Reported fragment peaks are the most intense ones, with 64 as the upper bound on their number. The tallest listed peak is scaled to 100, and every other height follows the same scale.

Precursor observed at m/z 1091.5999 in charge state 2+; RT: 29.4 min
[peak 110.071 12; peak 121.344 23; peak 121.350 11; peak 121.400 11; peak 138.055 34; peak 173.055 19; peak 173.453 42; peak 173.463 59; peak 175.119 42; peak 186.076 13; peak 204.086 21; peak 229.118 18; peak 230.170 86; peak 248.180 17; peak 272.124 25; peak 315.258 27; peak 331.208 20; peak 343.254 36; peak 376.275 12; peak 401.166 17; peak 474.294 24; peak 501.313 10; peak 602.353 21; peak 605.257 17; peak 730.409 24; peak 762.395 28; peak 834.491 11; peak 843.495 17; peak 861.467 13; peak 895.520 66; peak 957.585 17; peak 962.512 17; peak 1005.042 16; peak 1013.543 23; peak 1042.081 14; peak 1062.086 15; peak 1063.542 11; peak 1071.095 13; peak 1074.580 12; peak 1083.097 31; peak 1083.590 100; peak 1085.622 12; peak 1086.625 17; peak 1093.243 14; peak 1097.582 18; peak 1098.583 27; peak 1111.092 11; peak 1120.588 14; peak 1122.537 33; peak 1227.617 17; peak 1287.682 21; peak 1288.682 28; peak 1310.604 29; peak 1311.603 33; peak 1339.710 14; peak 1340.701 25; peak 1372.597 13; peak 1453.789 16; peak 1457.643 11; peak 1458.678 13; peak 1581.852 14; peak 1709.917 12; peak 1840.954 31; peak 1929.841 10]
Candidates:
- (+229.16)-LMQQLLESDK(+229.16)YAER (very high, 99%)
Formula: C90[13C]8H162N22[15N]2O29S
Explained intensity: 32%
Protein: Stalled ribosome sensor GCN1 (GCN1, Q92616)
Protein positions: 1381-1394
Species: Homo sapiens
Matched peaks:
230.17	intact tag
895.52	y5
175.12	y1
343.25	b1
1083.10	precursor-NH3++
1288.68	b9 13C
315.26	a1
730.41	b4
474.29	b2
602.35	b3
1287.68	b9
1097.58	y7
843.50	b5
1339.71	y9
1085.62	b7

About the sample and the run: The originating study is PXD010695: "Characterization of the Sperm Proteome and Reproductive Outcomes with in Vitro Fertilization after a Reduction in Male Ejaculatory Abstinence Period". This sample is of Homo sapiens origin. Recorded for this sample: material: sperm from semen; clinical group: normal. The digest was prepared with trypsin. MS2 spectra: HCD, acquired on Orbitrap Fusion.